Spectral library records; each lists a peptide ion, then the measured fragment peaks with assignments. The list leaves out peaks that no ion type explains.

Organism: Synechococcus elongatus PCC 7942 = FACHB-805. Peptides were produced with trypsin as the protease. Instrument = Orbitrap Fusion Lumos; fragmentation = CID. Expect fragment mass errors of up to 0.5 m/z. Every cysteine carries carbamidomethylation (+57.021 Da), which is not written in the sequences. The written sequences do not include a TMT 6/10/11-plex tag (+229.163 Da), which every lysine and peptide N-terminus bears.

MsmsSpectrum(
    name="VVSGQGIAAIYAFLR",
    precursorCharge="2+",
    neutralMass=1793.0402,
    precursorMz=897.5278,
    MZ=np.array([301.3,329.3,428.3,515.4,669.4,700.3,853.5,870.6,924.6,941.6,1012.7,1094.6,1125.7,1279.7,1280.7,1366.8,1367.8,1465.8]),
    intensity=np.array([31,28,39,24,23,30,51,100,22,26,21,23,22,26,27,47,35,48]),
    annotation=["a1","b1","b2","b3","y5","b5","y7","b7","y8 or b8-17","b8","b9","y10","b10","y12","y12 13C","y13","y13 13C","y14"]
)
Reliability: very high

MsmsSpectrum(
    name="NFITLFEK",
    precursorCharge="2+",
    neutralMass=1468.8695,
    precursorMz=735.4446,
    MZ=np.array([316.3,344.3,376.3,377.4,463.4,491.4,492.4,505.4,506.4,576.4,604.5,605.4,652.5,653.5,687.5,705.5,706.5,726.9,765.6,766.5,800.6,818.6,819.6,866.6,867.6,965.6,966.6,979.6,980.7,1094.7,1095.7,1126.7,1127.7]),
    intensity=np.array([8,35,42,8,29,71,17,31,7,15,60,20,68,24,9,42,16,71,36,16,16,34,16,100,44,21,12,44,24,28,19,25,14]),
    annotation=["a1","b1","y1","y1 13C","a2","b2","b2 13C","y2","y2 13C","a3","b3","b3 13C","y3","y3 13C","b4-18","b4","b4 13C","precursor-18(2+)","y4","y4 13C","b5-18","b5","b5 13C","y5","y5 13C","b6","b6 13C","y6","y6 13C","b7","b7 13C","y7","y7 13C"]
)
Reliability: very high

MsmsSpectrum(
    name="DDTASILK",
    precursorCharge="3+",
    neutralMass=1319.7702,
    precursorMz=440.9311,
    MZ=np.array([345.2,376.3,377.3,407.8,416.7,422.3,431.5,473.4,489.4,490.5,632.4,719.4,720.5,832.4,833.5]),
    intensity=np.array([8,81,11,68,34,22,16,100,51,10,6,7,2,14,4]),
    annotation=["b1 or y4(2+)","y1","y1 13C","b6-18(2+)","b6(2+)","y6-18(2+)","y6(2+)","b7(2+)","y2","y2 13C","b4","b5","b5 13C","b6","b6 13C"]
)
Reliability: very high

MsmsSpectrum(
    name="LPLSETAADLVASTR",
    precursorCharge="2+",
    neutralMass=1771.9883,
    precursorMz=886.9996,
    MZ=np.array([315.3,343.3,646.4,647.4,715.9,751.5,761.5,769.5,832.4,877.8,903.5,1004.5,1005.5,1127.6,1128.6,1133.6,1220.6,1221.6,1430.7,1431.7]),
    intensity=np.array([12,29,41,17,6,11,7,8,9,23,7,14,9,34,15,6,11,9,100,75]),
    annotation=["a1","b1","y6","y6 13C","y14(2+)","b5-18","y7","b5","y8","precursor-18(2+)","y9","y10","y10 13C","b9","b9 13C","y11","y12","y12 13C","y14","y14 13C"]
)
Reliability: very high